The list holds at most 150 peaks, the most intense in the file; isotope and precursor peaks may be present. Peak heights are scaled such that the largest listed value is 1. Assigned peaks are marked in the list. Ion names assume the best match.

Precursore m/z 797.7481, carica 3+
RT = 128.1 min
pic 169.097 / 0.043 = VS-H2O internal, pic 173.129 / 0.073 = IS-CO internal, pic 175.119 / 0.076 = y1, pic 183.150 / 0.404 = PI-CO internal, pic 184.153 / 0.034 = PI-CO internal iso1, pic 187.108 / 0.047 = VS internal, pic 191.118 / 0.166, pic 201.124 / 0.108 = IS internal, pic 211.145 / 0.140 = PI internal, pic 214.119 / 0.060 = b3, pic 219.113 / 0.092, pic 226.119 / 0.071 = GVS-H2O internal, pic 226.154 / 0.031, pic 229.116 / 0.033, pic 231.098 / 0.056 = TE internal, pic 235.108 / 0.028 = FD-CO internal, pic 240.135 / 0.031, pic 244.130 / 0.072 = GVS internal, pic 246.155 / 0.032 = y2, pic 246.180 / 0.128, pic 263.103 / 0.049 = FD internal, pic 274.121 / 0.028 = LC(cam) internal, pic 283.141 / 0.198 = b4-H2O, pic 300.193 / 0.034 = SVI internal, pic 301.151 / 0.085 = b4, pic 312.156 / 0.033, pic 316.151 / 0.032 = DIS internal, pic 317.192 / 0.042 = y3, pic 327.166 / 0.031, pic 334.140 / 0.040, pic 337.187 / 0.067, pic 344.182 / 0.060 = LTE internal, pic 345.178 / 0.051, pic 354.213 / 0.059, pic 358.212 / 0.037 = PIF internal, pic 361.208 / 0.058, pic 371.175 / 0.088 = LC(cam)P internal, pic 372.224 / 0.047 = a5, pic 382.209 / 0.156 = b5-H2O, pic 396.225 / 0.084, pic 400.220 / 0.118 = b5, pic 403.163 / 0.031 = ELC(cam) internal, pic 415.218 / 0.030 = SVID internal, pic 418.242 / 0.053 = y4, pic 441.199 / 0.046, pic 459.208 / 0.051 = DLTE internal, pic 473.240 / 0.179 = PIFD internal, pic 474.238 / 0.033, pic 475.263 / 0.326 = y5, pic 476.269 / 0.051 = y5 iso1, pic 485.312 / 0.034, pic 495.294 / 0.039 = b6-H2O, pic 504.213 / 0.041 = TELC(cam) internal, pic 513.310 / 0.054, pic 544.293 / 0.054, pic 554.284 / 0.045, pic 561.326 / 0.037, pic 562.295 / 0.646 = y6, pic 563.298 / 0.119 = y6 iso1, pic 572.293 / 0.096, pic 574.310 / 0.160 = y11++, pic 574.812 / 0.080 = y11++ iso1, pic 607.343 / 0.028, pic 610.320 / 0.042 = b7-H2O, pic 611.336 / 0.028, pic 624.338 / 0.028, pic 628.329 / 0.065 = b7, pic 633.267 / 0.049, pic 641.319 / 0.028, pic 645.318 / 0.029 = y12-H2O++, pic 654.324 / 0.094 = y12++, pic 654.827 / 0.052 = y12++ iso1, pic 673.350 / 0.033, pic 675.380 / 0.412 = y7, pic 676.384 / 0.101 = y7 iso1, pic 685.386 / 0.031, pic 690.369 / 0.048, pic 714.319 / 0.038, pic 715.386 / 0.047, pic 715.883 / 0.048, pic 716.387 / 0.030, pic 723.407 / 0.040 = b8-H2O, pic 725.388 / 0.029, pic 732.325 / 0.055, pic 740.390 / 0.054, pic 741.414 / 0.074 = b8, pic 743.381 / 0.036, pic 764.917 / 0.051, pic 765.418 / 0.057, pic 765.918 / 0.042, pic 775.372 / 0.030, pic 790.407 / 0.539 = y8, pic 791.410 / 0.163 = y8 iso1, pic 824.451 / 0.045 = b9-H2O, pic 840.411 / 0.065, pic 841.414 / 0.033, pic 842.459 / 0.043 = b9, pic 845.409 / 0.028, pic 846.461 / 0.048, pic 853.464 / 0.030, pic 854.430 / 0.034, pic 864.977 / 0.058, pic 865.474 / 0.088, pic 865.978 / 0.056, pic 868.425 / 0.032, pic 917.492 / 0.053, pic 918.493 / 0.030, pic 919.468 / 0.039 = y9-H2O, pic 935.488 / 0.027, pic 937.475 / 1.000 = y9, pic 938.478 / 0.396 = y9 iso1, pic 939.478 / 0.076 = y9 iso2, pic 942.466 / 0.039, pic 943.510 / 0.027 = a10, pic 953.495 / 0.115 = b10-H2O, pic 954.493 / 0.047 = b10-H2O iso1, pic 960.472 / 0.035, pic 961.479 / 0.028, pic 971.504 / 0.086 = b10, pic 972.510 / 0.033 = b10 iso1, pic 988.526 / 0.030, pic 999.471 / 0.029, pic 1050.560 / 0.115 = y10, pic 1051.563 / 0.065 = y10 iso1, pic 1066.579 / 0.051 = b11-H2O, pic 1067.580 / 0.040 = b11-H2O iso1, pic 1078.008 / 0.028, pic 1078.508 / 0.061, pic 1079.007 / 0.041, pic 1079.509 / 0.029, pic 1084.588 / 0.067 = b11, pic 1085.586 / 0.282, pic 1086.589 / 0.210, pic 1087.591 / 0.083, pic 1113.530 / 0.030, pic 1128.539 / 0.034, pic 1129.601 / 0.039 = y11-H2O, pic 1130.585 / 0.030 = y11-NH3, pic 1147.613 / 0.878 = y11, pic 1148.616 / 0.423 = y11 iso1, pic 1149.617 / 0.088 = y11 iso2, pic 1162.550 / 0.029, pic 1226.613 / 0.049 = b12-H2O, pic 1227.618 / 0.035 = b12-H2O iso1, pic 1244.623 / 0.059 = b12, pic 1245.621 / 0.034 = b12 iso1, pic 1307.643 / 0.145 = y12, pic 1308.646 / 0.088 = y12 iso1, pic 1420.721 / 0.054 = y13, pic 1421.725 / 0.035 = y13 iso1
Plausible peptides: {"GGVSVIDLTELC(cam)PIFDISGTAAR": 0.99}
Mods: carbamidomethylation on C12; Formula: C104H171N27O35S; Theoretical neutral mass: 2390.2152 Da; Matched intensity: 73%; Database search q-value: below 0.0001; Residues the ladder does not order: G1-V3, I6-D7

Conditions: Digestion protease: trypsin. Spectra were acquired on Q Exactive.